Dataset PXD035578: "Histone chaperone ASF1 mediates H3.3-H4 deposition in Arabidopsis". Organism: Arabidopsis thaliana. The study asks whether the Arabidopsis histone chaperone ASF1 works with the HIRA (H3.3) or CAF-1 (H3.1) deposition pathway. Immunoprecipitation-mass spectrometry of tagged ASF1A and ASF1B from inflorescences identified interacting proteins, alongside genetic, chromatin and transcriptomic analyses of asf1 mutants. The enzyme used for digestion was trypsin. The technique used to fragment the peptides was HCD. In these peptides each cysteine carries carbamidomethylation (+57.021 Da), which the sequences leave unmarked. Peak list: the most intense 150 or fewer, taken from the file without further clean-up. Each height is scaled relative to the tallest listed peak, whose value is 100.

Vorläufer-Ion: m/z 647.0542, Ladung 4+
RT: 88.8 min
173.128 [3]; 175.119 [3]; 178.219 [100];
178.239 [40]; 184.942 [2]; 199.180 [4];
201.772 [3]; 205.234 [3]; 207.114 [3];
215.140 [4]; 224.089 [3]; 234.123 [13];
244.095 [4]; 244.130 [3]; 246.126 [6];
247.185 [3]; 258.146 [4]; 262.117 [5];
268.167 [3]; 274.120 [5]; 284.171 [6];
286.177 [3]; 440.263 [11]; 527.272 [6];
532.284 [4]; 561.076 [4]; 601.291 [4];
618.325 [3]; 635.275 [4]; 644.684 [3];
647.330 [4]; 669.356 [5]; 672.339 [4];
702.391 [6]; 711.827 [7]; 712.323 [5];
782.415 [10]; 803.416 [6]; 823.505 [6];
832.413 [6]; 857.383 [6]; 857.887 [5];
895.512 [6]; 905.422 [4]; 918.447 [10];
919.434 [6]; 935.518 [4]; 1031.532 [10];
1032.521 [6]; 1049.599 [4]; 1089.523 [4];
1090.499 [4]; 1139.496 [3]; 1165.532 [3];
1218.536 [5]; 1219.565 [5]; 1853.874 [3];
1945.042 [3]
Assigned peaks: y2 +HK at 284.171, y4 +TF at 532.284, y5 +H at 669.356, y6 +Y at 832.413, y8 +EQ at 1089.523, y9 +E at 1218.536, y11 2+ +GF at 711.827, y14 2+ +GSF at 857.383, b3 +LGS at 258.146, b6 +VED at 601.291, y15-NH3 2+ at 905.422, y11 2+ isotope at 712.323, y14 2+ isotope at 857.887
Leading candidate: LGSVEDASIGSFGFEEQYHTFHK
Confidence in the match: 0.90
Other contenders: nothing close
Calculated monoisotopic mass: 2584.1870 Da; Intensity explained: 16%; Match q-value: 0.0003; Precursor neutral mass: 2584.188 Da